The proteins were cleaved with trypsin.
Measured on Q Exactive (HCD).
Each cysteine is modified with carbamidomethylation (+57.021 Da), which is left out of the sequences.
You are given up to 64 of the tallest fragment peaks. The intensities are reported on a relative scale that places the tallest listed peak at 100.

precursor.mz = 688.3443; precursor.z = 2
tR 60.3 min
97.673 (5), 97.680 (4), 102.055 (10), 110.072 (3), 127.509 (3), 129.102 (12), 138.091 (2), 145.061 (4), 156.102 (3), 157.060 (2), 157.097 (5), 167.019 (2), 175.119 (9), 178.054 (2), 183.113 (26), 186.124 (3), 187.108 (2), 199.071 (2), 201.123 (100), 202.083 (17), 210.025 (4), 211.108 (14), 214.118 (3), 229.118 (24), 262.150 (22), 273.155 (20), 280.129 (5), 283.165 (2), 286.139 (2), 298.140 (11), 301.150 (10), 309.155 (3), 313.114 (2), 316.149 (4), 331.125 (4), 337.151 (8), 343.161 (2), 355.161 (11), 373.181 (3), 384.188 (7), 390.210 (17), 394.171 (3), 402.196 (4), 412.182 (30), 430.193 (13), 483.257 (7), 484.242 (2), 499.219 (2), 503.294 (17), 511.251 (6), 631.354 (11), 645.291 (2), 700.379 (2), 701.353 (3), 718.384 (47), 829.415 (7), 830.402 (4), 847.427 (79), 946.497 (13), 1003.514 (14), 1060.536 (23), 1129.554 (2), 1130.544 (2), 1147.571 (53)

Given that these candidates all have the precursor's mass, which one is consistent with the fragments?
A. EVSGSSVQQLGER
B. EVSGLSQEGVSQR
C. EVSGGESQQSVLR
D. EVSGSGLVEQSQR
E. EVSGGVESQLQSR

Answer: E
The b and y ions that match come to 6 for A, 10 for B, 8 for C, 7 for D and 14 for E.

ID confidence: secure
Peak assignments: 175.12 -> y(1), 262.15 -> y(2), 390.21 -> y(3), 503.29 -> y(4), 631.35 -> y(5), 718.38 -> y(6), 847.43 -> y(7), 946.50 -> y(8), 1003.51 -> y(9), 1060.54 -> y(10), 1147.57 -> y(11), 229.12 -> b(2), 316.15 -> b(3), 430.19 -> b(5), 373.18 -> y(3)-NH3, 700.38 -> y(6)-H2O, 701.35 -> y(6)-NH3, 829.42 -> y(7)-H2O, 830.40 -> y(7)-NH3, 1129.55 -> y(11)-H2O, 1130.54 -> y(11)-NH3, 211.11 -> b(2)-H2O, 298.14 -> b(3)-H2O, 355.16 -> b(4)-H2O, 412.18 -> b(5)-H2O, 511.25 -> b(6)-H2O, 102.06 -> a(1), 201.12 -> a(2), 402.20 -> a(5), 129.10 -> internal GV-CO, 145.06 -> internal SG, 157.10 -> internal GV, 187.11 -> internal VS, 202.08 -> internal SGG, 214.12 -> internal GGV, 286.14 -> internal GVE, 301.15 -> internal VSGG, 343.16 -> internal GGVE